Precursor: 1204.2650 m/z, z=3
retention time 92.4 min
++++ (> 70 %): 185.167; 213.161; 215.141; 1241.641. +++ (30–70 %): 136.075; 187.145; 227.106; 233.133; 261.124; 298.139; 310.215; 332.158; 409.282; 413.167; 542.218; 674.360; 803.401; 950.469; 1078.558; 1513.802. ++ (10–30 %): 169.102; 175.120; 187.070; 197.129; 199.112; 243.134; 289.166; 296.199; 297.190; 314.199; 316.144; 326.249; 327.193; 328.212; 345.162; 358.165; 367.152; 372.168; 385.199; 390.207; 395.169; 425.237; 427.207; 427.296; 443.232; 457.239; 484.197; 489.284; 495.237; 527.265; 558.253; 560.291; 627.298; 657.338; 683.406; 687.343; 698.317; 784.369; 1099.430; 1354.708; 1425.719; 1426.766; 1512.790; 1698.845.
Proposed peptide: VIITIEPYAPEADELEEGESAIYKFENAVTGGR - high
PTMs: none
Calculated monoisotopic mass: 3609.7726 Da
Bond coverage: 15 of 32
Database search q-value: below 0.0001
Protein's organism: Corynebacterium glutamicum
Precursor neutral mass: 3609.773 Da
Residues the ladder does not order: V1-I2, I5-E17, G18-E19, S20-A21, N27-A28
Peak assignments: imm Y (136.075) | y1 (175.120) | a2 (185.167) | int. IT-28 (187.145) | int. IT-18 (197.129) | b2 (213.161) | int. IT (215.141) | int. EP (227.106) | int. IE (243.134) | int. PY (261.124) | y3 (289.166) | b3 (326.249) | int. DEL (358.165) | y4 (390.207) | b4-18 (409.282) | int. PEAD (413.167) | b4 (427.296) | y5 (489.284) | y7-17 (657.338) | y7 (674.360) | y8 (803.401) | y9 (950.469) | y10 (1078.558) | y11 (1241.641) | y12 (1354.708) | y14 (1512.790) | y16 (1698.845)

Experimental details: Derived from Corynebacterium glutamicum ATCC 13032. Proteolytic enzyme: trypsin. MS instrument: TripleTOF 6600.